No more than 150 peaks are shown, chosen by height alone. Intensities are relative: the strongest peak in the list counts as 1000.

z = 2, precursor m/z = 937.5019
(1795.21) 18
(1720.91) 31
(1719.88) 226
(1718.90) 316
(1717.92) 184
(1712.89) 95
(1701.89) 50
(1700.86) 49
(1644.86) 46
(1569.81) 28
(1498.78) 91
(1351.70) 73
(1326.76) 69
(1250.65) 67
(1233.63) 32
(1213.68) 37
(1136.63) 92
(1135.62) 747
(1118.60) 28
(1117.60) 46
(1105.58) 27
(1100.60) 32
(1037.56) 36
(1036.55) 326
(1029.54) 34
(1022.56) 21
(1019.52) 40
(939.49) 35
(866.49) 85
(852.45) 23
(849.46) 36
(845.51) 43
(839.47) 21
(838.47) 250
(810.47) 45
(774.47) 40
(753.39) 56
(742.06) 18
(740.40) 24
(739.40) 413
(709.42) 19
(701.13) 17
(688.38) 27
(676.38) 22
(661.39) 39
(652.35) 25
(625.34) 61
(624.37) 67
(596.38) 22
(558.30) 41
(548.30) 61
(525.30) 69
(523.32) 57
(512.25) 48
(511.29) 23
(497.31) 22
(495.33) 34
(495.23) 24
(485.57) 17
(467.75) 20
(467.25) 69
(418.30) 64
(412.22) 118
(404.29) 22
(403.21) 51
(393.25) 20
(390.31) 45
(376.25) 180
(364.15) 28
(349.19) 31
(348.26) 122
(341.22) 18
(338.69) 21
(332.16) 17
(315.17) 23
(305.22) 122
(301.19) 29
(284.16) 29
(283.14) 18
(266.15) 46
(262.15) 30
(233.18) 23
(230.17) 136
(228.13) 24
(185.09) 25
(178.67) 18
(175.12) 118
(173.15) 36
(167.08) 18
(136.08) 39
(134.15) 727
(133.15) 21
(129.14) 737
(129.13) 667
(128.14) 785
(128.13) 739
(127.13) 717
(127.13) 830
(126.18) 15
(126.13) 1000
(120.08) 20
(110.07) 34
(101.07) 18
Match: [TMTpro]-AFTDVPSVQIYSSR
Estimated confidence: very likely
Calculated mass: 1872.9906 Da
Precursor error: -0.7 ppm
Matched intensity: 80%
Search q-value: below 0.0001
Assigned peaks: 101.07 = Q immonium, 120.08 = F immonium, 126.13 = tag reporter, 127.13 = tag reporter, 127.13 = tag reporter, 128.13 = tag reporter, 128.14 = tag reporter, 129.13 = tag reporter, 129.14 = tag reporter, 133.15 = tag reporter, 134.15 = tag reporter, 136.08 = Y immonium, 167.08 = internal PS-H2O, 175.12 = y1+, 185.09 = internal PS, 228.13 = internal VQ, 262.15 = y2+, 266.15 = internal VPS-H2O, 284.16 = internal VPS, 305.22 = tag ion, 315.17 = internal SVQ, 332.16 = y3-NH3+, 341.22 = internal VQI, 348.26 = a1+, 349.19 = y3+, 376.25 = b1+, 412.22 = internal PSVQ, 495.23 = y4-NH3+, 495.33 = a2+, 512.25 = y4+, 523.32 = b2+, 525.30 = internal PSVQI, 596.38 = a3+, 624.37 = b3+, 625.34 = y5+, 739.40 = b4+, 740.40 = b4+ isotope, 753.39 = y6+, 810.47 = a5+, 838.47 = b5+, 839.47 = b5+ isotope, 852.45 = y7+, 939.49 = y8+, 1019.52 = y9-NH3+, 1022.56 = b7+, 1036.55 = y9+, 1117.60 = y10-H2O+, 1118.60 = y10-H2O+ isotope, 1135.62 = y10+, 1136.63 = y10+ isotope, 1233.63 = y11-NH3+, 1250.65 = y11+, 1351.70 = y12+, 1498.78 = y13+

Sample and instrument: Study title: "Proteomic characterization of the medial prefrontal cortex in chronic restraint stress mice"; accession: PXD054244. The sample is from Mus musculus. Conditions of this sample: material: medial prefrontal cortex. Proteins were proteolysed with trypsin. Instrument: Orbitrap Fusion Lumos.